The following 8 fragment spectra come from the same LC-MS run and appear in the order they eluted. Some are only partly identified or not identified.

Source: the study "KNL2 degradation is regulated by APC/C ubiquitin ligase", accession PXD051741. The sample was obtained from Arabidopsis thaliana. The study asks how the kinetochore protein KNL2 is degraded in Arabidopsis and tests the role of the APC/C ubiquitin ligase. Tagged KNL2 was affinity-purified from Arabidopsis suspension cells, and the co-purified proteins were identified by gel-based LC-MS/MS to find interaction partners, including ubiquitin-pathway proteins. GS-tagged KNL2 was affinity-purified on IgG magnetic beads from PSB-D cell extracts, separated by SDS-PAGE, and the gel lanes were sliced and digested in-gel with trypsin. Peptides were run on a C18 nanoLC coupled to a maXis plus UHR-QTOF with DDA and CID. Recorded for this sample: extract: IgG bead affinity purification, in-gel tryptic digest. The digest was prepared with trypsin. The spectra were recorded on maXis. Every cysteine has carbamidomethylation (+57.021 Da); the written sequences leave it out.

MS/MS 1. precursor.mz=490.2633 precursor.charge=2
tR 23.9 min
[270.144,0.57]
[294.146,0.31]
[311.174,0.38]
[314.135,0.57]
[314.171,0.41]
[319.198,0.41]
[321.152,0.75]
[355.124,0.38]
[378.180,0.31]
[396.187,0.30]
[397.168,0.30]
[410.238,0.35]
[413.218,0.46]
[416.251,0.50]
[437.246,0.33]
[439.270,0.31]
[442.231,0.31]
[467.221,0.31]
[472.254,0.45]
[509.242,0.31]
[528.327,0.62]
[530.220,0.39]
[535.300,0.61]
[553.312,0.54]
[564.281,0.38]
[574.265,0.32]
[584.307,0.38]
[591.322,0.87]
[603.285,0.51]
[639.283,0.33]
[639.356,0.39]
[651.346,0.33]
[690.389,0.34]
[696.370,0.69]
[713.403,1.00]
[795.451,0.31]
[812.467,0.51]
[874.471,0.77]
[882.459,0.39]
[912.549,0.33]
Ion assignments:
- 314.135: b3
- 319.198: y3
- 416.251: y4
- 535.300: y5-H2O
- 553.312: y5
- 564.281: b5
- 882.459: y8
Ranking:
1. PTDLHPATK [99%]
Elemental formula: C43H70N12O14; Theoretical neutral mass: 978.5134 Da; Precursor error: -1.4 ppm; Observed mass: 978.512 Da; Peptide ends: one end was not made by the enzyme; Order not fixed by the main ion series: T2-D3, A7-K9

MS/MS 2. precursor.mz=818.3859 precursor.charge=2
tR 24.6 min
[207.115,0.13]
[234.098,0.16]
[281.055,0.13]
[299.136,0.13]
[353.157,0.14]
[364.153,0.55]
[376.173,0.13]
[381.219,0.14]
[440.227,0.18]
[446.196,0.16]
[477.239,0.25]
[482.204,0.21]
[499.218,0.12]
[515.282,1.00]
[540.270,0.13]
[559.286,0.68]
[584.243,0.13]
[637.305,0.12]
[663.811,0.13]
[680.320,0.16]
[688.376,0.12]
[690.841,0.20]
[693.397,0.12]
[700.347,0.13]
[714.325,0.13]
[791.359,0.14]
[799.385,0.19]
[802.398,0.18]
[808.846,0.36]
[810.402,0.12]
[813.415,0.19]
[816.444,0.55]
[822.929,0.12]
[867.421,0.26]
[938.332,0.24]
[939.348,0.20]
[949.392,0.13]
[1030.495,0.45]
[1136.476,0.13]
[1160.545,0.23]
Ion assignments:
- 207.115: a2
- 364.153: b3
- 477.239: b4
- 559.286: y5
- 802.398: y7
- 949.392: b8
- 1030.495: y9
Ranking:
1. SFELENNDKPAESR [70%]
2. anything else [30%]
Observed mass: 1634.757 Da

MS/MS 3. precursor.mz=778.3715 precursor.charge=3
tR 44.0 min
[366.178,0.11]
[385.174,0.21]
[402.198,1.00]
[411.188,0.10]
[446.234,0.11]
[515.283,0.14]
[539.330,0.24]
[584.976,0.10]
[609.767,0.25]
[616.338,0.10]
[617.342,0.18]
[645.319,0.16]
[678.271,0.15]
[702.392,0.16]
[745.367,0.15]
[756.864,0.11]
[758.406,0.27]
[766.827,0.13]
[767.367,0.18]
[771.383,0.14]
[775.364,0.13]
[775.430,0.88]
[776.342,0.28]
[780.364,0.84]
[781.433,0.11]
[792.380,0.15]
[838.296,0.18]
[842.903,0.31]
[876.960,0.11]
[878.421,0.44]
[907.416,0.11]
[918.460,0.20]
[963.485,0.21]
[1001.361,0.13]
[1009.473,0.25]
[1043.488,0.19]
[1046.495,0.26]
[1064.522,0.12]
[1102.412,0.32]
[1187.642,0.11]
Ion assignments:
- 411.188: b4-H2O
- 756.864: y14^2
- 792.380: y15^2
- 842.903: y16^2
- 878.421: y17^2
- 1009.473: y19^2
Ranking:
1. EALDFATAAQHM(ox)NPSDADIVAK selected as M+2 [60%]
2. anything else [40%]
Observed mass: 2332.093 Da (M+2 peak)

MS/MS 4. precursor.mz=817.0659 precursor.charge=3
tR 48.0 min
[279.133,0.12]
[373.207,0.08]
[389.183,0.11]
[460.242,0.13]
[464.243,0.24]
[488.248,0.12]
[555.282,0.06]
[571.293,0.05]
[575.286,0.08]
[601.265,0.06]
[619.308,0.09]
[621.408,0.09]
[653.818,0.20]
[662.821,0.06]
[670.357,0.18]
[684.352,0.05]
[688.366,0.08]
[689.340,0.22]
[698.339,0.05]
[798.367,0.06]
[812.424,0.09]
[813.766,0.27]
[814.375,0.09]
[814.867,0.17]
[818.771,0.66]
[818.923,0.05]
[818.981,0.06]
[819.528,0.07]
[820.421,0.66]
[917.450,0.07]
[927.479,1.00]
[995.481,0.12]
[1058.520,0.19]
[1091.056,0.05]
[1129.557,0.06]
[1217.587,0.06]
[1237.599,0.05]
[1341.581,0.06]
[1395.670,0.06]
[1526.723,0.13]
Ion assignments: no assignments
Ranking: unidentified
Observed mass: 2448.176 Da

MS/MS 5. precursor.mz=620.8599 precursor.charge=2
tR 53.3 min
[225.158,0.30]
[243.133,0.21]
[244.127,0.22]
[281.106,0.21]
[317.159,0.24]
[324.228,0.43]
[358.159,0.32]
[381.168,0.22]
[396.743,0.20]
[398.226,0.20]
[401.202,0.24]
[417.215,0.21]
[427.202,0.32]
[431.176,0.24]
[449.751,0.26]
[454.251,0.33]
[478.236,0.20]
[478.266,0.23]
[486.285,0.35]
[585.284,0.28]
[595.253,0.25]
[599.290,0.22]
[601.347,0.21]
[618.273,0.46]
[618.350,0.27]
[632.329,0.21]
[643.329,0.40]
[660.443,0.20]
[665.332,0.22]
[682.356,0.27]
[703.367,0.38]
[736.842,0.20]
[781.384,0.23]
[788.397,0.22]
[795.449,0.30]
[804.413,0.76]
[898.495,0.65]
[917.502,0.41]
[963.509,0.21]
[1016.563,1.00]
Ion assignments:
- 225.158: b2
- 324.228: b3
- 431.176: int. TAEE
- 632.329: y5
- 703.367: y6
- 804.413: y7
- 917.502: y8
- 1016.563: y9
Ranking:
1. (+26)-VVVLTAEEVQK [75%]
2. anything else [25%]
Observed mass: 1239.705 Da

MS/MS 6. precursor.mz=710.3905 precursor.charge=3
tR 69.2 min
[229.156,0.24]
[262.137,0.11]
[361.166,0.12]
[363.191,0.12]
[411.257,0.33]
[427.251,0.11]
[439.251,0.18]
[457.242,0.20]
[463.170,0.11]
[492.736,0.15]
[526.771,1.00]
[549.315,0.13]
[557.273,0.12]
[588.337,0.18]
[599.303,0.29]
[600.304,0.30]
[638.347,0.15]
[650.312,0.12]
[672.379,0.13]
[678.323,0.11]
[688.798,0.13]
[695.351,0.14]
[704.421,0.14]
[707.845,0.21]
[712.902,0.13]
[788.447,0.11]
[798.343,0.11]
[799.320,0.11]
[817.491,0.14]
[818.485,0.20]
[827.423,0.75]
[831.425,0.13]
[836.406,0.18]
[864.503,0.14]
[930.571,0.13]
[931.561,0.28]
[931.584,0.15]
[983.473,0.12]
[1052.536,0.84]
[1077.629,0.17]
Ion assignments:
- 526.771: y8^2
- 549.315: y4
- 588.337: int. PYLTL
- 600.304: y9^2
- 817.491: b7
- 827.423: y6
- 930.571: b8
- 1052.536: y8
- 1077.629: b9
Ranking:
1. TLKPYLTLFPQFMFNLR [90%]
Elemental formula: C104H157N23O23S; Theoretical neutral mass: 2128.1543 Da; Precursor error: -2.2 ppm; Observed mass: 2128.150 Da; Peptide ends: one end was not made by the enzyme; Order not fixed by the main ion series: T1-T7, P10-Q11, F12-M13, F14-R17

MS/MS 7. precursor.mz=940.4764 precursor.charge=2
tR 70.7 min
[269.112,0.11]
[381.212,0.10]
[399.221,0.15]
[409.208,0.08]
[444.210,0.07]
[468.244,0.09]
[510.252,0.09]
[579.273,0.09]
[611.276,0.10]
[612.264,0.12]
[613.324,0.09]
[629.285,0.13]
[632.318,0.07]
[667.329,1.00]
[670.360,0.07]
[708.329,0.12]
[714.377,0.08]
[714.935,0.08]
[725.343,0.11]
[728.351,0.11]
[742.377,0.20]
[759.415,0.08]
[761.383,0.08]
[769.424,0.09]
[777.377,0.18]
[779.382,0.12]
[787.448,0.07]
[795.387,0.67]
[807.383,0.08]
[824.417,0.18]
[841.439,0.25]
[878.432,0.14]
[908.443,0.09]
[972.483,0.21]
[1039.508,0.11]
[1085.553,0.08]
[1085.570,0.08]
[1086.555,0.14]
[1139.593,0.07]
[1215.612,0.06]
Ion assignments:
- 269.112: y2
- 399.221: int. PSLT
- 444.210: b4
- 611.276: b6-H2O
- 612.264: b6-NH3
- 629.285: b6
- 667.329: y6
- 714.377: a7
- 725.343: b7-NH3
- 742.377: b7
- 777.377: y7-H2O
- 795.387: y7
- 824.417: b8-NH3
- 841.439: b8
- 972.483: b9
- 1039.508: y9
- 1085.570: b10
Ranking:
1. ENISNAIVMIQPSLTSY [98%]
Elemental formula: C82H134N20O28S; Theoretical neutral mass: 1878.9397 Da; Precursor error: -0.8 ppm; Observed mass: 1878.938 Da; Peptide ends: one end was not made by the enzyme; Order not fixed by the main ion series: E1-S4, N5-A6, P12-T15, S16-Y17

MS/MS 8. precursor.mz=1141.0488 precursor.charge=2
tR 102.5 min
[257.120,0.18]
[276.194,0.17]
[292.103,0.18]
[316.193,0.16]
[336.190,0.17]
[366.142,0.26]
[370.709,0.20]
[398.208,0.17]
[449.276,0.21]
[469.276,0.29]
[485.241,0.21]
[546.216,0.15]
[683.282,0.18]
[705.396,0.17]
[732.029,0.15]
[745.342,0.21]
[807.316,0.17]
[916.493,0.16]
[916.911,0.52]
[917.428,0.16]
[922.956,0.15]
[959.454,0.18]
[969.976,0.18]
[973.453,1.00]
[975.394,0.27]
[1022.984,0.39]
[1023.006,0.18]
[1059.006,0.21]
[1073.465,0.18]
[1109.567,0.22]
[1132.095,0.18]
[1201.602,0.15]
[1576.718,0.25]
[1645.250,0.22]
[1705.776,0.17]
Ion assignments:
- 336.190: y3
- 449.276: y4
- 705.396: y6
- 745.342: b7
- 975.394: b9
- 1576.718: b14
Ranking:
1. QSEEASIDDLM(ox)ELVQQIVAF [90%]
Elemental formula: C98H157N23O37S; Theoretical neutral mass: 2280.0831 Da; Precursor error: -0.0 ppm; Protein match: 26S proteasome non-ATPase regulatory subunit 2 homolog A (RPN1A, Q9SIV2); Observed mass: 2280.083 Da; Peptide ends: one end was not made by the enzyme; Order not fixed by the main ion series: Q1-I7, L10-V14, V18-F20